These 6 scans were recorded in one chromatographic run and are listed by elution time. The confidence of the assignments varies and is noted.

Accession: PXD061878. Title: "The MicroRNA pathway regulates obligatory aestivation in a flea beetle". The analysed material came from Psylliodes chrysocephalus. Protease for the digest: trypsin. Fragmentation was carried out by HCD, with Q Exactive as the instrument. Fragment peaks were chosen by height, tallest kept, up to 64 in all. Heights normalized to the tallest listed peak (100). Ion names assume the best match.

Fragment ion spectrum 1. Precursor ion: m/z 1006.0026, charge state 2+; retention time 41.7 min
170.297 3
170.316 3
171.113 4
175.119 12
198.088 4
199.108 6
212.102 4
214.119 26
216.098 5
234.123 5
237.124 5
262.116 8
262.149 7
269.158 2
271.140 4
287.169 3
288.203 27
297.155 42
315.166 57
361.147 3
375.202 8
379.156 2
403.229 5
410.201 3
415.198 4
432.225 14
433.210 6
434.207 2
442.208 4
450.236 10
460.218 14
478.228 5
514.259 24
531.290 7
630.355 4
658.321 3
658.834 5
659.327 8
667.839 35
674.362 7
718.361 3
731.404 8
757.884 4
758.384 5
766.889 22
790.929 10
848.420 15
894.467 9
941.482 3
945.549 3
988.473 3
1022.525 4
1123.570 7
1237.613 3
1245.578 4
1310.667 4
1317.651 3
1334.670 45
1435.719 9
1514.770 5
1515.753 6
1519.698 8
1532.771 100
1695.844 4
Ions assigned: 1532.771 [y13] | 315.166 [b3] | 1334.670 [y11] | 297.155 [b3-H2O] | 667.839 [y11^2+] | 288.203 [y2] | 214.119 [b2] | 514.259 [y4-NH3] | 766.889 [y13^2+] | 848.420 [y14^2+] | 460.218 [b4-H2O] | 175.119 [y1] | 450.236 [a4] | 894.467 [y7] | 1435.719 [y12] | 659.327 [y11-NH3^2+] | 731.404 [y6] | 1123.570 [y9] | 531.290 [y4] | 199.108 [int. PT] | 1515.753 [y13-NH3] | 478.228 [b4] | 758.384 [y13-H2O^2+ isotope] | 403.229 [y3] | 1514.770 [y13-H2O] | 658.834 [y11-H2O^2+] | 216.098 [int. NT] | 171.113 [int. PT-CO] | 1022.525 [y8] | 630.355 [y5] | 212.102 [int. PN] | 757.884 [y13-H2O^2+] | 1695.844 [y14] | 198.088 [int. NT-H2O] | 1317.651 [y11-NH3] | 658.321 [b6-H2O] | 1237.613 [y10] | 718.361 [y12^2+] | 988.473 [b9] | 287.169 [a3] | 410.201 [int. PTPN]
Peptide call: VNTYPTPNTQYTVQDLR via the M+1 peak - secure
PTMs: none | Calculated monoisotopic mass: 2008.9854 Da | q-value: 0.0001 | Precursor neutral mass: 2009.991 Da (M+1 peak) | Order taken from the database: V1-N2

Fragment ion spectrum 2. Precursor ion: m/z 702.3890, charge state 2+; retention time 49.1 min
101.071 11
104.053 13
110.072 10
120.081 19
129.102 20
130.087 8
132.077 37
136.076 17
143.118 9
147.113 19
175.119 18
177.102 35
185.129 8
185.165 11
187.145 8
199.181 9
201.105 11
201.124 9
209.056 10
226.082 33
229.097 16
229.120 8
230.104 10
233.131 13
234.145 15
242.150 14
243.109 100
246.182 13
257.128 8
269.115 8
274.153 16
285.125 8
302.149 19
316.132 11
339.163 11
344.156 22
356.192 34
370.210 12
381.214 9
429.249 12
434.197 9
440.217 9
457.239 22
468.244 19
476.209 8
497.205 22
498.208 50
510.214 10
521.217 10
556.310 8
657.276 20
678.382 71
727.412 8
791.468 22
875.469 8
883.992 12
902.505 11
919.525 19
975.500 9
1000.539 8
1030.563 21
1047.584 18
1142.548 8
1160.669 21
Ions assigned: 243.109 [b2] | 678.382 [y6] | 356.192 [b3] | 226.082 [b2-NH3] | 791.468 [y7] | 1160.669 [y10] | 1030.563 [y9-NH3] | 129.102 [y1-H2O] | 147.113 [y1] | 468.244 [y4] | 919.525 [y8] | 120.081 [imm F] | 1047.584 [y9] | 234.145 [y2] | 242.150 [int. QL] | 370.210 [int. QLQ] | 902.505 [y8-NH3] | 339.163 [b3-NH3] | 101.071 [imm Q] | 201.124 [int. LS] | 381.214 [y3] | 130.087 [y1-NH3]
Peptide call: NQLQQLPLSFSK via the M+1 peak - secure
PTMs: none | Calculated monoisotopic mass: 1401.7616 Da | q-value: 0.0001 | Precursor neutral mass: 1402.763 Da (M+1 peak) | Order taken from the database: N1-Q2, P7-L8

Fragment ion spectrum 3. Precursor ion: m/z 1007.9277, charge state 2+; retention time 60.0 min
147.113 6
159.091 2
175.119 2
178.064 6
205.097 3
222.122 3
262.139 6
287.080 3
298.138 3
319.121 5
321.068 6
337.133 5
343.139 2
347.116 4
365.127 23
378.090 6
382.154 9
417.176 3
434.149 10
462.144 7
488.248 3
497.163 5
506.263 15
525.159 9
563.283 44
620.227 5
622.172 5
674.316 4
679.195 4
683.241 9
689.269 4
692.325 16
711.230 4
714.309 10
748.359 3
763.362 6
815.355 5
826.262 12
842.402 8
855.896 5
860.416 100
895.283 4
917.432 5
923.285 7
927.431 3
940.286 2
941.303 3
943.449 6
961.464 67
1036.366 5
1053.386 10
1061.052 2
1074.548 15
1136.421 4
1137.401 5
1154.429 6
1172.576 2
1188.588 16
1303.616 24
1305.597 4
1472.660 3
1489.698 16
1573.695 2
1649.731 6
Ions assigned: 860.416 [y8] | 961.464 [y9] | 563.283 [y5] | 1303.616 [y12] | 365.127 [b3] | 1489.698 [y13] | 692.325 [y6] | 1188.588 [y11] | 506.263 [y4] | 1074.548 [y10] | 826.262 [b6] | 1053.386 [b8] | 683.241 [a5] | 525.159 [b4] | 842.402 [y8-H2O] | 923.285 [b7-NH3] | 462.144 [int. C(+57.02)WD] | 262.139 [y2] | 321.068 [int. C(+57.02)C(+57.02)] | 378.090 [int. GC(+57.02)C(+57.02)] | 1649.731 [y14] | 1154.429 [b9] | 943.449 [y9-H2O] | 147.113 [y1] | 763.362 [y7] | 1137.401 [b9-NH3] | 497.163 [a4] | 622.172 [int. C(+57.02)C(+57.02)WD] | 337.133 [a3] | 1036.366 [b8-NH3] | 347.116 [b3-H2O] | 711.230 [b5] | 674.316 [y6-H2O] | 1136.421 [b9-H2O] | 417.176 [int. GPFD] | 298.138 [int. PAE] | 205.097 [b2] | 1472.660 [y13-NH3] | 488.248 [y4-H2O] | 159.091 [imm W]
Peptide call: FGC(+57.02)C(+57.02)WDNITPAEGPFDK via the M+1 peak - secure
PTMs: carbamidomethylation on C3 and carbamidomethylation on C4 | Calculated monoisotopic mass: 2012.8397 Da | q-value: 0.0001 | Precursor neutral mass: 2013.841 Da (M+1 peak) | Order taken from the database: F1-G2, P14-F15

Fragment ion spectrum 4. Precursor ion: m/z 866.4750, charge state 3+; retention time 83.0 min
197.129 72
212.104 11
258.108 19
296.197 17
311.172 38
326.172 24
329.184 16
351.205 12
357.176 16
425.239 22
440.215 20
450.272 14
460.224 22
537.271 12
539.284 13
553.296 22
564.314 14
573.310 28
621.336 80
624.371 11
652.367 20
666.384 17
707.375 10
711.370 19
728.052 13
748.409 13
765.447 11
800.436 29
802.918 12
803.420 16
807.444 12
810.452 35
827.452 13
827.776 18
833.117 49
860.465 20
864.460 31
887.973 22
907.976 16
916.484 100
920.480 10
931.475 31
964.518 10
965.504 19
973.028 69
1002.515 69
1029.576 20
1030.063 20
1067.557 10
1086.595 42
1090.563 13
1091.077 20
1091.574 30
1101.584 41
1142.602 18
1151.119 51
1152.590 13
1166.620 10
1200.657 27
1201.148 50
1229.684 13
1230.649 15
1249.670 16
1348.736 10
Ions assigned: 916.484 [y18^2+] | 197.129 [b2] | 1002.515 [y9] | 973.028 [y19^2+] | 1151.119 [y22^2+] | 833.117 [y24^3+] | 1086.595 [y21^2+] | 1101.584 [y10] | 931.475 [y8] | 800.436 [y7] | 573.310 [y5] | 1200.657 [y23^2+] | 326.172 [int. PVE] | 887.973 [y17^2+] | 460.224 [y4] | 553.296 [int. PVENL] | 425.239 [b4] | 440.215 [int. PVEN] | 860.465 [p-NH3^3+] | 1029.576 [y20^2+] | 652.367 [b6] | 1142.602 [y22-NH3^2+] | 296.197 [b3] | 666.384 [int. PVENLL] | 907.976 [y18-NH3^2+] | 357.176 [int. ENL] | 803.420 [y15^2+ isotope] | 539.284 [b5] | 1229.684 [y11] | 748.409 [b15^2+] | 802.918 [y15^2+] | 765.447 [b7] | 624.371 [a6] | 964.518 [y19-NH3^2+]
Peptide call: VPVENLLGGLGNGFKVAMNILNNGR via the M+1 peak - secure
PTMs: none | Calculated monoisotopic mass: 2595.3955 Da | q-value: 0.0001 | Precursor neutral mass: 2596.403 Da (M+1 peak) | Order taken from the database: G9-L10, G11-F14, N19-I20, N22-R25

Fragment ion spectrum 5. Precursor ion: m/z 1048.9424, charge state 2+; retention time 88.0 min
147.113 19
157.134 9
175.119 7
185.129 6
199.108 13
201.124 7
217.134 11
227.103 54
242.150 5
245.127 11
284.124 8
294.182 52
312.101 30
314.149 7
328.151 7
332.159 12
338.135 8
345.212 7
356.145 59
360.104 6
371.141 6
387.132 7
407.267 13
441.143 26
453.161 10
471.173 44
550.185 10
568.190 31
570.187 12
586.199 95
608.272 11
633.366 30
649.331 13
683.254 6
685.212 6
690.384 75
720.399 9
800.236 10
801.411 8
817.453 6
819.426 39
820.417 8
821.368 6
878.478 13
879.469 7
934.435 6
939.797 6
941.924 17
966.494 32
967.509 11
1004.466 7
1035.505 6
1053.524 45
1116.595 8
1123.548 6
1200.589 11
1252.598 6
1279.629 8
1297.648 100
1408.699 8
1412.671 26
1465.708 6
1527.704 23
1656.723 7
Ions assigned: 1297.648 [y11] | 586.199 [int. PEEDD] | 690.384 [y6] | 356.145 [int. PEE] | 227.103 [int. PE] | 294.182 [y2] | 1053.524 [y9] | 471.173 [int. PEED] | 819.426 [y7] | 966.494 [y8] | 633.366 [y5] | 312.101 [b3] | 1412.671 [y12] | 441.143 [b4] | 1527.704 [y13] | 147.113 [y1] | 941.924 [y16^2+] | 649.331 [y11^2+] | 407.267 [y3] | 199.108 [int. PE-CO] | 570.187 [b5] | 332.159 [int. PFS] | 245.127 [int. PF] | 217.134 [int. PF-CO] | 1200.589 [y10] | 608.272 [int. PFSFE] | 800.236 [b7] | 801.411 [y7-H2O] | 338.135 [int. PEE-H2O] | 284.124 [int. EGP] | 1279.629 [y11-H2O] | 314.149 [int. PFS-H2O] | 360.104 [int. EDD] | 685.212 [b6] | 683.254 [int. PEEDDP] | 1035.505 [y9-H2O]
Peptide call: C(+39.99)APEEDDPFSFEGPEIFK - favoured
Precursor neutral mass: 2095.870 Da

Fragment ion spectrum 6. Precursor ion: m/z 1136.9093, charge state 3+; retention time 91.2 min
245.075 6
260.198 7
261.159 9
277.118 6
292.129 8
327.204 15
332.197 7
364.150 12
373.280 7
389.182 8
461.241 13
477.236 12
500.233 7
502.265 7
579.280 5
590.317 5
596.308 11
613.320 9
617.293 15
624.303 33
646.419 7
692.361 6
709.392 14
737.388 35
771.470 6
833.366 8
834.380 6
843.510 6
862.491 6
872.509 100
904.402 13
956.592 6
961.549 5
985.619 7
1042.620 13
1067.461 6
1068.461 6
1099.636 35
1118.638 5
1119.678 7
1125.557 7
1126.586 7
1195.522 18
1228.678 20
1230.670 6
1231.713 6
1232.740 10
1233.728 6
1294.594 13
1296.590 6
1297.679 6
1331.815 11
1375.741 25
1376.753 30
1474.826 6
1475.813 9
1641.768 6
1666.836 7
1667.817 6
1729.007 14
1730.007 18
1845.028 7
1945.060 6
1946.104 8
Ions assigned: 872.509 [y8] | 737.388 [b6] | 1099.636 [y11] | 624.303 [b5] | 1376.753 [y13 isotope] | 1375.741 [y13] | 1228.678 [y12] | 617.293 [int. PQYLD] | 709.392 [a6] | 1042.620 [y10] | 461.241 [b4] | 364.150 [int. AEY] | 477.236 [int. LAEY] | 596.308 [a5] | 613.320 [int. PETTAL] | 261.159 [b2] | 292.129 [int. QY] | 389.182 [int. PQY] | 373.280 [y3] | 332.197 [b3] | 1125.557 [b9] | 260.198 [y2] | 500.233 [int. PETTA] | 646.419 [y6] | 502.265 [int. YIPQ] | 1474.826 [y14] | 277.118 [int. FE]
Peptide call: FLAEYIPQYLDSEAYQVFEGGIPETTALLK via the M+3 peak - favoured / FLAEYIPQYLDSEAYQ(+0.98)VFEGGIPETTALLK via the M+2 peak - outside chance / FLAEYIPQ(+0.98)YLDSEAYQVFEGGIPETTALLK via the M+2 peak - outside chance
A deamidated peptide is hard to tell from a heavier isotope of the unmodified one.
Precursor neutral mass: 3407.706 Da (M+3 peak)